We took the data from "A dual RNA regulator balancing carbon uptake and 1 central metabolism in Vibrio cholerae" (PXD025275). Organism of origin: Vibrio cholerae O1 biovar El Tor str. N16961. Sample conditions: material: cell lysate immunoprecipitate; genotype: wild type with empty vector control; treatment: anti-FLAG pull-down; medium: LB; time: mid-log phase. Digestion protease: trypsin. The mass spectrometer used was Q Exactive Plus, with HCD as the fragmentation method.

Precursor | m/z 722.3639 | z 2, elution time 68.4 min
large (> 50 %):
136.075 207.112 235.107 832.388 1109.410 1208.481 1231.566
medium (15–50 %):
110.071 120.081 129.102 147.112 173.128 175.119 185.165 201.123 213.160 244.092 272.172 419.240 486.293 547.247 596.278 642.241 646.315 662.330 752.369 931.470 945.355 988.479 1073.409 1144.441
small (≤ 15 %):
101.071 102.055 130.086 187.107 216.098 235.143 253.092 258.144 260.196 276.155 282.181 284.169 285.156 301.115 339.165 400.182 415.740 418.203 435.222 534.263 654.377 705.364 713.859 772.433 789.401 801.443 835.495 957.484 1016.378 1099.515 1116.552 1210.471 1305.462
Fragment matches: 175.12 [y1 +R]; 418.20 [y3 +NE]; 547.25 [y4 +E]; 646.32 [y5 +V]; 832.39 [y6 +W]; 931.47 [y7 +V]; 988.48 [y8 +G]; 1116.55 [y9 +Q]; 1231.57 [y10 +D]; 213.16 [b2 +IV]; 1099.52 [y9-17]; 185.17 [a2]; 713.86 [prec-17^2+]; 285.16 [QGV internal]; 301.12 [DQG internal]; 400.18 [VDQG internal]; 101.07 [imm Q]; 102.06 [imm E]
Matches: {"IVDQGVWVENER": "99%"}
Error: -1.5 ppm
Intensity explained: 30%
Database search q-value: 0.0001
Protein match: Thymidylate synthase (thyA, O66108)
Residues: 11-22
Taxon: Vibrio cholerae
Precursor neutral mass: 1442.713 Da
Residues whose order the peaks leave open: I1-V2, N10-E11